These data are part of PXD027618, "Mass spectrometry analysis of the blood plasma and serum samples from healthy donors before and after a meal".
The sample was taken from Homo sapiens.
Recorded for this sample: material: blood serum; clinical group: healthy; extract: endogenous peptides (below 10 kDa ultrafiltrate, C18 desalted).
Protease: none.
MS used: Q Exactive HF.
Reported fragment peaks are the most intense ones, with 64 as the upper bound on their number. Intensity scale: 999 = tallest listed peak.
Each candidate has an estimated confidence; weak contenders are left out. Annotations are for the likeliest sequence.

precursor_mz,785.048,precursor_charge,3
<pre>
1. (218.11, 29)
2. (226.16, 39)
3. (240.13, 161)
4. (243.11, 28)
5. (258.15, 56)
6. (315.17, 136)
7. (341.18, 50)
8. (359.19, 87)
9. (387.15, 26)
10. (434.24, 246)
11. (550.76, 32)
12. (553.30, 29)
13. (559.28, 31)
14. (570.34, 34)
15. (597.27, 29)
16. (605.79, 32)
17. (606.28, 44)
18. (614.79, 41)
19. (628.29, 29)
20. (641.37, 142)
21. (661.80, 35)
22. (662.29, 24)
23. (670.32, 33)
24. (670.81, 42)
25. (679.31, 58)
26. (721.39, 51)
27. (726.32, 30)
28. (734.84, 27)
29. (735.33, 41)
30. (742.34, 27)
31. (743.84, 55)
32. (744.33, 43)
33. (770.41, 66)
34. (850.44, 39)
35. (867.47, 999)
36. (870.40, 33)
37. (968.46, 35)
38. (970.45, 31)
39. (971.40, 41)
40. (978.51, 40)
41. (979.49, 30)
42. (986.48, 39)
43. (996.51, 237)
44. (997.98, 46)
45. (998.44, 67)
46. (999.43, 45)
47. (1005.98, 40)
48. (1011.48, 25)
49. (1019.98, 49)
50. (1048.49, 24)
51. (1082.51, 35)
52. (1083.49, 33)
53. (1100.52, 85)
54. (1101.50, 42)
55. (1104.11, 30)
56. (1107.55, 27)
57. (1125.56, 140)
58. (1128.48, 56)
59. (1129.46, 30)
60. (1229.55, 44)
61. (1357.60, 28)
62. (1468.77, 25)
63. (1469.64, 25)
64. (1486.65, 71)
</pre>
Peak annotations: 218.11 is y2 | 226.16 is PK internal | 240.13 is b2-18 | 243.11 is NQ internal | 315.17 is y3 | 341.18 is b3-18 | 359.19 is b3 | 387.15 is QEE internal | 434.24 is y8^2 | 550.76 is b10^2 | 553.30 is y5-17 | 570.34 is y5 | 605.79 is b11-18^2 | 606.28 is b11-17^2 | 614.79 is b11^2 | 628.29 is PKDESA internal | 641.37 is y6 | 670.32 is b12-18^2 | 670.81 is b12-17^2 | 679.31 is b12^2 | 734.84 is b13-18^2 | 735.33 is b13-17^2 | 743.84 is b13^2 | 770.41 is y7 | 850.44 is y8-17 | 867.47 is y8 | 968.46 is b9-18 | 970.45 is b17^2 | 978.51 is y9-18 | 979.49 is y9-17 | 986.48 is b9 | 996.51 is y9 | 997.98 is y18^2 | 1011.48 is b18-17^2 | 1019.98 is b18^2 | 1048.49 is y19^2 | 1082.51 is b10-18 | 1083.49 is b10-17 | 1100.52 is b10 | 1107.55 is y10-18 | 1125.56 is y10 | 1357.60 is b12 | 1469.64 is b13-17 | 1486.65 is b13
Likeliest peptide: EKTPKDESANQEEPEARVPAQ
Estimated probability: 0.99
Runners-up: nothing close
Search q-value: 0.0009 | Protein: Vasodilator-stimulated phosphoprotein (VASP, P50552) | Protein's organism: Homo sapiens | Precursor neutral mass: 2352.122 Da